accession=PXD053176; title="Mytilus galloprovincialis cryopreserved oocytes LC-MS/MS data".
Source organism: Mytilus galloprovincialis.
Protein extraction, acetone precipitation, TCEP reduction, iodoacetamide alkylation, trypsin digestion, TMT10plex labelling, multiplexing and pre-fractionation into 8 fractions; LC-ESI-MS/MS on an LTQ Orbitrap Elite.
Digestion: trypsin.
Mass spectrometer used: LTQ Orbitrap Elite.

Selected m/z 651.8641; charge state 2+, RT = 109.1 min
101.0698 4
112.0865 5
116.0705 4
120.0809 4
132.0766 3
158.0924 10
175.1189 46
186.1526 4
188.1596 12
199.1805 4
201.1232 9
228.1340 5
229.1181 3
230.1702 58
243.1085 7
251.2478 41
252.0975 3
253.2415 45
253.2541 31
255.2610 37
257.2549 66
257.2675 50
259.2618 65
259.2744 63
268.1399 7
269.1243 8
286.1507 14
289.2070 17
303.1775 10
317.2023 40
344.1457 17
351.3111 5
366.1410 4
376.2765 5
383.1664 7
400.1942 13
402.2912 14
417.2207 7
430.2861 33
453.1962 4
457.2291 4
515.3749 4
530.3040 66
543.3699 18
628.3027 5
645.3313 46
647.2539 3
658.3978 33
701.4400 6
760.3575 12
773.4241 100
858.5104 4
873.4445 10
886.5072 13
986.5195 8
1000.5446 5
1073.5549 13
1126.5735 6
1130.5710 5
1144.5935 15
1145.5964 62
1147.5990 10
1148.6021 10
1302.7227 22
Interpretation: (+229.16)-LSIDDLNQR [toss-up] / (+229.16)-LSIDDNLQR [long shot] / (+229.16)-SLIDDNLQR [long shot]
These differ by one swap of neighbours.
Fragment matches (top candidate): {"y1": 175.1189, "y2": 303.1775, "y3": 417.2207, "y4": 530.3040, "y5": 645.3313, "y6": 760.3575, "y7": 873.4445, "b2": 430.2861, "b3": 543.3699, "b4": 658.3978, "b5": 773.4241, "b6": 886.5072, "b7": 1000.5446, "y1-NH3": 158.0924, "y2-NH3": 286.1507, "y3-NH3": 400.1942, "y5-NH3": 628.3027, "a2": 402.2912, "a3": 515.3749, "a6": 858.5104, "prec": 1302.7227, "int. IDD": 344.1457, "int. IDDL": 457.2291, "Q immonium": 101.0698, "R-NH3 immonium": 112.0865, "tag ion": 230.1702}